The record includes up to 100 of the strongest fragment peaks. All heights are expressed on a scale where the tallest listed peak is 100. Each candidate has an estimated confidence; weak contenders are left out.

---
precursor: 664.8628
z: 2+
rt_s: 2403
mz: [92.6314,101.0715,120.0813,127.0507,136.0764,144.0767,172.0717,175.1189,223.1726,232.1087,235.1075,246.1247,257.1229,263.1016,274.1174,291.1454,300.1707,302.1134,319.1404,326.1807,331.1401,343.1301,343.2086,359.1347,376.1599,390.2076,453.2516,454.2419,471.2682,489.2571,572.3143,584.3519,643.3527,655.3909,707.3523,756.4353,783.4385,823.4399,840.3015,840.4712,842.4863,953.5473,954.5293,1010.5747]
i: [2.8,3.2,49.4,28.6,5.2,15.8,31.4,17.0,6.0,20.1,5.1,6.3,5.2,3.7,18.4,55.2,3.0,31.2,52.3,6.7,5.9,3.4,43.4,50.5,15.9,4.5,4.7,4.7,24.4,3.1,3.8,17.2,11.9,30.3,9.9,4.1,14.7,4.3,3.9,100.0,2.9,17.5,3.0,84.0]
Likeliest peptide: (+57.02)-NFGIGQAIQPAR
Estimated probability: 80%
Next best: another sequence or form (confidence 20%)
Annotation: [(840.47, "y8"), (1010.57, "y10"), (291.15, "a2"), (319.14, "b2"), (359.13, "b3-NH3"), (120.08, "immonium F"), (343.21, "y3"), (172.07, "b1"), (302.11, "b2-NH3"), (655.39, "y6"), (471.27, "y4"), (953.55, "y9"), (584.35, "y5"), (175.12, "y1"), (376.16, "b3"), (144.08, "a1"), (326.18, "y3-NH3"), (257.12, "int GQA"), (454.24, "y4-NH3"), (823.44, "y8-NH3"), (101.07, "immonium Q")]

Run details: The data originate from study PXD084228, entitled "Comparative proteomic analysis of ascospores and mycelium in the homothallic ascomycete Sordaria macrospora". The origin of the sample is Sordaria macrospora. Conditions of this sample: genotype: wild type; medium: SWG medium. Cleavage enzyme: trypsin. Fragmentation by HCD; spectra measured on Q Exactive HF.